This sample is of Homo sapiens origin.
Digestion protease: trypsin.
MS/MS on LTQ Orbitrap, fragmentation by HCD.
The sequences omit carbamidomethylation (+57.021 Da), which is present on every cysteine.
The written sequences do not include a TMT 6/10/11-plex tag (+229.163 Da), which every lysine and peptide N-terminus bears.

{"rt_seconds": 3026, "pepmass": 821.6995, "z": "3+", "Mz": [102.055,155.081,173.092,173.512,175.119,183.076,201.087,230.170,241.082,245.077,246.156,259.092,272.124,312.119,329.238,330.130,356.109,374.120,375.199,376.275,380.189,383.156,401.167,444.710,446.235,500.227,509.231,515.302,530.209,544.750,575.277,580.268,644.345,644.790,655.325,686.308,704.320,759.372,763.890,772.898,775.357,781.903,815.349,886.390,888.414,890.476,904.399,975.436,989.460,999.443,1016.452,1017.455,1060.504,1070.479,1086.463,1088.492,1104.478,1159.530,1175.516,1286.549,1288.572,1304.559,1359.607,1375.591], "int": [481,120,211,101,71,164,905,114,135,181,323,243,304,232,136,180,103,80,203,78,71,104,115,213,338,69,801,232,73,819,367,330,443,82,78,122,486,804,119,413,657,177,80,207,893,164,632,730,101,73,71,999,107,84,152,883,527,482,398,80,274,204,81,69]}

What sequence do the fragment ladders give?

With a charge of 3+, the precursor at m/z 821.6995 amounts to 2462.077 Da as a neutral molecule.

From the C-terminus, the y series, with water plus one proton (19.018) as its origin:
y2 246.156: +227.138 = tentatively A + R, or L/I + N, or Q + V, order unknown
y3 375.199: +129.043 = E
y4 446.235: +71.036 = A
y5 575.277: +129.042 = E
y6 704.320: +129.043 = E
y7 775.357: +71.037 = A
y8 904.399: +129.042 = E
y9 975.436: +71.037 = A
y10 1104.478: +129.042 = E
y11 1175.516: +71.038 = A
y12 1304.559: +129.043 = E
y13 1375.591: +71.032 = A
From the last y ion to the intact peptide (MH+): 1087.49 = an unresolved gap

For the b series, read from the N-terminus and start from a proton (1.007):
b1 329.238: +328.231 = V with the terminal +229.16
b? 515.302: +186.064 = tentatively W, or A + D, or E + G, order unknown
b? 644.345: +129.043 = E
b? 759.372: +115.027 = D
b? 888.414: +129.042 = E
b? 1017.455: +129.041 = E
b? 1088.492: +71.037 = A
b? 1159.530: +71.038 = A
b? 1288.572: +129.042 = E
b? 1359.607: +71.035 = A

Together the steps give V[gap 186.064]EDEEAAEAEAEAEEAE[gap 227.138], with each open stretch written as its mass.

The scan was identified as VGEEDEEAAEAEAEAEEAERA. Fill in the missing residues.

Gap 186.064 -> GE (186.064)
Gap 227.138 -> RA (227.138)
The whole peptide comes to 2462.077 Da, against 2462.077 measured.

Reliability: 99%
Labelled peaks:
| m/z | ion |
|---|---|
| 102.055 | imm(E) |
| 173.092 | int EA-CO |
| 183.076 | int EA-H2O |
| 201.087 | int EA |
| 230.170 | intact tag |
| 241.082 | int EE-H2O |
| 245.077 | int ED |
| 246.156 | y2 |
| 259.092 | int EE |
| 272.124 | int EAA |
| 312.119 | int EEA-H2O |
| 329.238 | b1 |
| 330.130 | int EEA |
| 356.109 | int EED-H2O |
| 374.120 | int EED |
| 375.199 | y3 |
| 401.167 | int EEAA |
| 446.235 | y4 |
| 515.302 | b3 |
| 575.277 | y5 |
| 644.345 | b4 |
| 686.308 | y6-H2O |
| 704.320 | y6 |
| 759.372 | b5 |
| 775.357 | y7 |
| 886.390 | y8-H2O |
| 888.414 | b6 |
| 904.399 | y8 |
| 975.436 | y9 |
| 989.460 | a7 |
| 999.443 | b7-H2O |
| 1017.455 | b7 |
| 1060.504 | a8 |
| 1070.479 | b8-H2O |
| 1086.463 | y10-H2O |
| 1088.492 | b8 |
| 1104.478 | y10 |
| 1159.530 | b9 |
| 1175.516 | y11 |
| 1286.549 | y12-H2O |
| 1288.572 | b10 |
| 1304.559 | y12 |
| 1359.607 | b11 |
| 1375.591 | y13 |